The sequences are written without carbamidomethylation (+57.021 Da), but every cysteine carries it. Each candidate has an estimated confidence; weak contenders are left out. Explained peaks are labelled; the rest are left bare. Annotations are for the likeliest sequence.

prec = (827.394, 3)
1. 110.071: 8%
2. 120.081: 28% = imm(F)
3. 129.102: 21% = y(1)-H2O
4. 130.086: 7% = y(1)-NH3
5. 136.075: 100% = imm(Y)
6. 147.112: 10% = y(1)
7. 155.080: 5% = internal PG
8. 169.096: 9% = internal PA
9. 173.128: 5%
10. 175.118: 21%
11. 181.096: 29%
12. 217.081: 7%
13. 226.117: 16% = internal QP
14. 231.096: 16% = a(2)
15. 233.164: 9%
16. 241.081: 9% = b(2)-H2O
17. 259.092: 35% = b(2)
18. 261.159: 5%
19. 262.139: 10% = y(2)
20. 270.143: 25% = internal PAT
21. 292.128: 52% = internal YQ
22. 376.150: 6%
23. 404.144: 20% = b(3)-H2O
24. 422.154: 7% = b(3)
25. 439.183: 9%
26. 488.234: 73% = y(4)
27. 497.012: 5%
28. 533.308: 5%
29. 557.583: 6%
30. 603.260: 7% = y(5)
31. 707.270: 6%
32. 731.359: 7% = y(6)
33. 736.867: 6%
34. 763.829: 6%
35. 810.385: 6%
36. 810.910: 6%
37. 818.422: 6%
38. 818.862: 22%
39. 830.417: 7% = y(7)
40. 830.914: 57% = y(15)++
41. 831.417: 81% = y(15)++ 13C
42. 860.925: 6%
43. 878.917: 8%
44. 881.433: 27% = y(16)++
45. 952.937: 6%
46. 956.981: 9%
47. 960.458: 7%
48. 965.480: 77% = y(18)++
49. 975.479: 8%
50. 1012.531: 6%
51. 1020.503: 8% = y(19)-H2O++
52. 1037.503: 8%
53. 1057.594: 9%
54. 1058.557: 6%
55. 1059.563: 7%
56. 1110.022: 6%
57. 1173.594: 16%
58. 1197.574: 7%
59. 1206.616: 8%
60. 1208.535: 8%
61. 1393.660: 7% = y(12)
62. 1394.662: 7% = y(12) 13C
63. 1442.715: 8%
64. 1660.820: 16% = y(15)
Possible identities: {"EEYQPATPGLGMFVEVKDPEDK with an M+1 precursor": "90%"}
Modified residues: none | Molecular formula: C110H167N25O38S | Backbone bonds with an ion: 12 of 21 | From protein: Transmembrane emp24 domain-containing protein 9 (TMED9, Q9BVK6) | Neutral mass: 2479.160 Da (M+1 peak) | Residues whose order the peaks leave open: P5-A6, P8-L10, G11-E15, P19-E20

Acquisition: Species sampled: Homo sapiens. The proteins underwent trypsin digestion. The peptide ions were fragmented by HCD.